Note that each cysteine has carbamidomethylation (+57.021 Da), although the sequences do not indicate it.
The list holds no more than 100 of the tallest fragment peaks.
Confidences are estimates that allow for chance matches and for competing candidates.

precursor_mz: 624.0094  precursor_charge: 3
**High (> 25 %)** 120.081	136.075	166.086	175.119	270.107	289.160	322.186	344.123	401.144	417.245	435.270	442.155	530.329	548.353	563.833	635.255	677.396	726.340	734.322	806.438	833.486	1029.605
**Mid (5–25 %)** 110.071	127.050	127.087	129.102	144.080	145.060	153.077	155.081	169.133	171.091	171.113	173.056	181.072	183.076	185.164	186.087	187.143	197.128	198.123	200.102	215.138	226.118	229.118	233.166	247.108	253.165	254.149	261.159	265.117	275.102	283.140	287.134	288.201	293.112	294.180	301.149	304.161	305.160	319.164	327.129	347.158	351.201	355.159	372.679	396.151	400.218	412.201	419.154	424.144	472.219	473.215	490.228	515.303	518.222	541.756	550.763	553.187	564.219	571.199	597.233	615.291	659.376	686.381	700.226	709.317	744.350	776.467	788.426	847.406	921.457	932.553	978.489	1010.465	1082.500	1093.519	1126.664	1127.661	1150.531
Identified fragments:
175.119: y1 +R
304.161: y2 +E
417.245: y3 +I
530.329: y4 +I
677.396: y5 +F
776.467: y6 +V
833.486: y7 +G
932.553: y8 +V
1029.605: y9 +P
515.303: y9++
1126.664: y10 +P
563.833: y10++
215.138: b2 +IT
400.218: b4 +GQ
744.350: b8
287.134: y2-NH3
197.128: b2-H2O
254.149: b3-H2O
726.340: b8-H2O
187.143: a2
294.180: internal-PPV
351.201: internal-PPVG
120.081: F immonium
1127.661: y10 isotope
Best match: ITGQGADTPPVGVFIIER
Conf.: almost certain, 99%
Modified residues: none; Error: +3.6 ppm; Intensity explained: 36%; Source protein: Cadherin-1 (CDH1, P12830); Residues: 192-209; Observed mass: 1869.006 Da; Stretches of unproven order: I1-T2, G3-Q4, G5-T8

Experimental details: The sample was taken from Homo sapiens. Conditions of this sample: material: urine; clinical group: healthy; extract: protein fraction (ultrafiltration retentate, digested); fraction: fraction 3-5; method: LC-MS/MS, Q Exactive. Fragmentation by HCD.